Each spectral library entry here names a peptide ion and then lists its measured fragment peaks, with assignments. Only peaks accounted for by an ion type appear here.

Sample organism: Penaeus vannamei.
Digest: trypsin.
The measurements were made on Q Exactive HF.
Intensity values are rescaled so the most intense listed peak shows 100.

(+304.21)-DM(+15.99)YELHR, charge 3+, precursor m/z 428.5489
110.071; 100 H immonium,
136.075; 59 Y immonium,
175.119; 53 y1,
312.176; 17 y2,
420.236; 56 b1,
425.261; 31 y3,
503.272; 12 b2-CH4SO,
554.303; 23 y4,
567.270; 15 b2,
717.368; 12 y5
Estimated confidence: almost certain, 99%

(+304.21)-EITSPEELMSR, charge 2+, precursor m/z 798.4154
175.119; 26 y1,
227.102; 7 PE internal,
245.125; 9 y2-NH3,
356.143; 8 PEE internal,
406.255; 8 a1,
434.251; 100 b1,
506.276; 21 y4,
519.338; 10 a2,
547.335; 21 b2,
635.314; 16 y5,
648.383; 11 b3,
735.412; 13 b4,
789.414; 13 parent-H2O^2+,
861.411; 27 y7,
948.444; 25 y8,
1049.494; 43 y9,
1090.554; 13 b7,
1162.578; 51 y10
Estimated confidence: almost certain, 99%

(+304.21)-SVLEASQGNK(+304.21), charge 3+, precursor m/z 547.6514
101.071; 15 Q immonium,
102.055; 26 E immonium,
216.098; 18 SQ internal,
243.135; 19 LE internal,
305.210; 36 whole tag,
392.243; 32 b1,
451.315; 60 y1,
463.318; 15 a2,
473.301; 20 b2-H2O,
491.311; 87 b2,
565.359; 22 y2,
604.395; 69 b3,
622.381; 78 y3,
732.433; 10 y4-H2O,
733.435; 100 b4,
750.438; 8 y4,
804.477; 28 b5,
837.471; 9 y5,
873.495; 13 b6-H2O,
891.502; 9 b6
Estimated confidence: almost certain, 99%

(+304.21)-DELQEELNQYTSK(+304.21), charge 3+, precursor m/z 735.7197
101.071; 34 Q immonium,
102.055; 36 E immonium,
136.076; 39 Y immonium,
259.091; 24 EE internal,
387.150; 29 QEE internal,
420.237; 41 b1,
451.315; 94 y1,
513.778; 32 y6-H2O^2+,
538.349; 100 y2,
549.280; 51 b2,
639.395; 83 y3,
662.363; 53 b3,
790.423; 59 b4,
802.462; 43 y4,
919.469; 40 b5,
1048.507; 71 b6,
1161.593; 19 b7
Estimated confidence: almost certain, 99%